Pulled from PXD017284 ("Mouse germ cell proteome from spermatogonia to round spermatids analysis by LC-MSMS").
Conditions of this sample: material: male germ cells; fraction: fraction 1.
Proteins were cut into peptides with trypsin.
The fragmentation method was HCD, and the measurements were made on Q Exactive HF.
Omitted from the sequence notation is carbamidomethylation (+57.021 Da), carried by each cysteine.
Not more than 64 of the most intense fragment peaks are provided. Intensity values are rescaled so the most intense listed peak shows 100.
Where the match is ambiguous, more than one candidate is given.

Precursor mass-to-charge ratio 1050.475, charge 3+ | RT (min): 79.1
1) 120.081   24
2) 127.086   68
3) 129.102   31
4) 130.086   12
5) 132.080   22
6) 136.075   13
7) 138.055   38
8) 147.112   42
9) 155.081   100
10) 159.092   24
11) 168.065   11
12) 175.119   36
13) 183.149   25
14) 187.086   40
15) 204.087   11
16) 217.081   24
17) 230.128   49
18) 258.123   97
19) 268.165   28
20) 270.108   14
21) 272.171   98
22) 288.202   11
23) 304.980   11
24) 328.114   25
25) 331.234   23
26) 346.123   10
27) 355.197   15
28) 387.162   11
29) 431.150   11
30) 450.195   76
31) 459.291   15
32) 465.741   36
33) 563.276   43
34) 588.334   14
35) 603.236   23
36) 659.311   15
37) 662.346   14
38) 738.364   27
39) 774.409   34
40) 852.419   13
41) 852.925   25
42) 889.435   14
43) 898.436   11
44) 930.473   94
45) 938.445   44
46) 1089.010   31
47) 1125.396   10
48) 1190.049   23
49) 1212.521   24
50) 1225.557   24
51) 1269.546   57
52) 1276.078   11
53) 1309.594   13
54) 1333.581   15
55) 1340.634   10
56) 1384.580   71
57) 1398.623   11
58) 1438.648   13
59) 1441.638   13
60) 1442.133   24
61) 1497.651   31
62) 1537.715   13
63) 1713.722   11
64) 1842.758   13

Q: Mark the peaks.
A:
y1 +R: 175.119
y2 +P: 272.171
y7: 930.473
y7++: 465.741
y12++: 738.364
y14++ +LD: 852.419
y16++ +GD: 938.445
y19++ +SVD: 1089.010
y22++ +ASD: 1225.557
y23++ +T: 1276.078
y24++ +D: 1333.581
y26++ +SE: 1441.638
b2 +GP: 155.081
b3 +L: 268.165
b4 +S: 355.197
a2: 127.086
internal-EDT-H2O: 328.114
internal-EDT: 346.123
internal-PERFE: 659.311
Imm-F: 120.081
y14++ isotope: 852.925
y26++ isotope: 1442.133

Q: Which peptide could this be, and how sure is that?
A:
  GPLSEDTASDSVDGDLDSVMLDPERFEPR (confidence 0.99)

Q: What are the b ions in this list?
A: b2, b3 and b4.

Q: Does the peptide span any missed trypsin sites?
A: Missed cleavage count: 1; located after R25.

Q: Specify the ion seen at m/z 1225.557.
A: At m/z 1225.557 the ion is y22++, which denotes the last 22 residues (ASDSVDGDLDSVMLDPERFEPR), charge 2+.